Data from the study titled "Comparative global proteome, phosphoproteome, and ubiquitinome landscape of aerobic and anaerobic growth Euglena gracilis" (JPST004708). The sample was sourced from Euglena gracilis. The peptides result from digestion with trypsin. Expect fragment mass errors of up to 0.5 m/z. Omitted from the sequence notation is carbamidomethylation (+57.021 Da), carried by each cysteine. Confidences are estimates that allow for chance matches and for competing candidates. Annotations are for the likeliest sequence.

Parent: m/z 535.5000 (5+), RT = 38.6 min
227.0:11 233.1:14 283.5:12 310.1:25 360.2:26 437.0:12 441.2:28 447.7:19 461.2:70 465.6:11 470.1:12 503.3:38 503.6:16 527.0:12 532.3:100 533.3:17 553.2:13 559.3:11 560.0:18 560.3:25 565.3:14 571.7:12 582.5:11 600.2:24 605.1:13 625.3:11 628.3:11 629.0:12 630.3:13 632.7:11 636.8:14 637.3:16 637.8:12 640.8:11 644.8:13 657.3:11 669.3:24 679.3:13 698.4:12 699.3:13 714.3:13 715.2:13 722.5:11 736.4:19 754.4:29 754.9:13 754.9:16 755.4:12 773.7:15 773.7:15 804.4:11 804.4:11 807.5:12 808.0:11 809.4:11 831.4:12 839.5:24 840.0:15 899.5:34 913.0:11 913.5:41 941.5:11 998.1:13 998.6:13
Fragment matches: 360.2 y4, 461.2 y5, 503.3 b13^3, 532.3 y6, 533.3 y6 isotope, 553.2 b5-H2O, 657.3 y13^2, 679.3 y7, 736.4 y8, 754.4 b13^2, 839.5 b15^2, 913.5 b16^2, 998.1 b18^2
Assignment: LKEAEIKHARLAM(+15.99)VAFLGFATAAAK [strong]
Modifications: oxidation on M13
Formula: C122H201N33O32S
Monoisotopic mass: 2672.4836 Da
Cleavages seen: 9 of 24
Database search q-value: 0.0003
Order taken from the database: L1-A12, V14-A15, A22-K25